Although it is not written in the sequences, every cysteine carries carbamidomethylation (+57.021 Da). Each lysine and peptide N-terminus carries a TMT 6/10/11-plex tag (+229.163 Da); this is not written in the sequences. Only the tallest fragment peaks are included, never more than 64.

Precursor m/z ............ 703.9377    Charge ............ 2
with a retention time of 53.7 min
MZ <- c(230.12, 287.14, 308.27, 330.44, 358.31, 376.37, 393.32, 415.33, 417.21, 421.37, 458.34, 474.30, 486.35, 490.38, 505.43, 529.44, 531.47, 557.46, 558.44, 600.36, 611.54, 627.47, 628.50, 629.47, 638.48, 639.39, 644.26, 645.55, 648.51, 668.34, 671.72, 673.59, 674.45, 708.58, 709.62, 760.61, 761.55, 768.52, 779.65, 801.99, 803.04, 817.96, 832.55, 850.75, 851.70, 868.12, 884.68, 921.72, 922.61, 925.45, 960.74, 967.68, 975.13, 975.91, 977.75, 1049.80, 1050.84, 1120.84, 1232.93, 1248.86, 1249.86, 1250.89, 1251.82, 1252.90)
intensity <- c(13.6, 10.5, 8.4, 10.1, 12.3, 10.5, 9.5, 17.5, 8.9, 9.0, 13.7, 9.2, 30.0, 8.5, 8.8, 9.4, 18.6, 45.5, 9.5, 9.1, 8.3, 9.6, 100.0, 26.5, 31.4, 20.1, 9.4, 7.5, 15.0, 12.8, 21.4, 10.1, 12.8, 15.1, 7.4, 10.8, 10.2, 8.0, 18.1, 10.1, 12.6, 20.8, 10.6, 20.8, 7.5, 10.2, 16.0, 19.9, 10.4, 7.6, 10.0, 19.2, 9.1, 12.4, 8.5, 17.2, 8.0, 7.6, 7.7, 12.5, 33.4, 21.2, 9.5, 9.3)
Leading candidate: GAGAAAAPPLLLR
Reliability: 99%
Modified residues: only the fixed ones | Formula: C61[13C]4H112N17[15N]O16 | Calculated monoisotopic mass: 1405.8608 Da | Mass error: +0.0 ppm | Explained intensity: 45% | Protein match: Uncharacterized protein (PECAL_3P08620, A0A8J2WYD9) | Residues: 180-192 | Protein's organism: Pelagomonas calceolata | Order not fixed by the main ion series: P9-L12
Peak annotations: 611.54 y5, 708.58 y6, 779.65 y7, 850.75 y8, 921.72 y9, 1049.80 y11, 1120.84 y12, 358.31 b2, 415.33 b3, 486.35 b4, 557.46 b5, 628.50 b6, 1232.93 b12, 330.44 a2, 458.34 a4, 529.44 a5, 768.52 a8, 558.44 b5 iso1, 629.47 b6 iso1, 709.62 y6 iso1, 851.70 y8 iso1, 922.61 y9 iso1, 1050.84 y11 iso1

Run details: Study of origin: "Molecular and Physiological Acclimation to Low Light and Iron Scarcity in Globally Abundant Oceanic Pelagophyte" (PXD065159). Taxonomy: Pelagomonas calceolata. Cell pellets lysed, proteins reduced, alkylated, trypsin digested, C18 desalted, TMT10plex labelled with pooled reference channels, five sets fractionated by high-pH C18 and analysed on an LTQ Orbitrap Velos. Experimental condition: strain: CCMP1756; material: cells; medium: Aquil synthetic seawater; mixed conditions: iron replete, deplete and resupply at high and low light, day and night, plus pooled reference; fraction: 4. Digestion: trypsin. The spectra come from LTQ Orbitrap Velos, and fragmentation was by CID. MS2 resolution: low (0.5 m/z tolerance).